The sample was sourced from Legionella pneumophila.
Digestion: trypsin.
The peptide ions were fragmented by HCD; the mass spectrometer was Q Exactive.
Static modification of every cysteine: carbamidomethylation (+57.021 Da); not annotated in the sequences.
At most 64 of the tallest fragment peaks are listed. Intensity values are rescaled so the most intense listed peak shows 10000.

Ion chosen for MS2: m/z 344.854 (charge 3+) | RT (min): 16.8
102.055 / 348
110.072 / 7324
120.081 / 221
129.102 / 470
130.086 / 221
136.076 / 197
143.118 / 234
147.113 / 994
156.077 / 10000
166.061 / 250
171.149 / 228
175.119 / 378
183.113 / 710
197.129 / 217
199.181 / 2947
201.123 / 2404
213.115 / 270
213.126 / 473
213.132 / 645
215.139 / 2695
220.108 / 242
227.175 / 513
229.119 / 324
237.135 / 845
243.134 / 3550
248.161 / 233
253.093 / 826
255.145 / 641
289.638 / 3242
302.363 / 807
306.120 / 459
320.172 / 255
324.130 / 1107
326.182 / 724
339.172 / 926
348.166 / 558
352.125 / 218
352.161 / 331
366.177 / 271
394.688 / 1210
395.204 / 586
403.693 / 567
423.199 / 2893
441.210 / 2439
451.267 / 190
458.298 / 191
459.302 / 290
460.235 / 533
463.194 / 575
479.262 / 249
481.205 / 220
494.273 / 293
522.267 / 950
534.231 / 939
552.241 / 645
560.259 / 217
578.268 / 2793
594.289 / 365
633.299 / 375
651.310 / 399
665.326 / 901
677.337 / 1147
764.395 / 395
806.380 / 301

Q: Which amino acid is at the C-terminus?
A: The residue is histidine (H).

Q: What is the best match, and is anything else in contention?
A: {"LLEVHDAVH": "near certain, 99%"}

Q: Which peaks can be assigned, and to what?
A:
156.077  y1
255.145  y2
326.182  y3
441.210  y4
578.268  y5
289.638  y5++
677.337  y6
339.172  y6++
806.380  y7
403.693  y7++
460.235  y8++
227.175  b2
237.135  y2-H2O
423.199  y4-H2O
560.259  y5-H2O
394.688  y7-H2O++
199.181  a2
201.123  internal-EV-CO
215.139  internal-LE-CO
229.119  internal-EV
243.134  internal-LE
253.093  internal-HD
324.130  internal-HDA
348.166  internal-EVH-H2O
352.161  internal-VHD
366.177  internal-EVH
479.262  internal-LEVH
481.205  internal-EVHD
102.055  E immonium
110.072  H immonium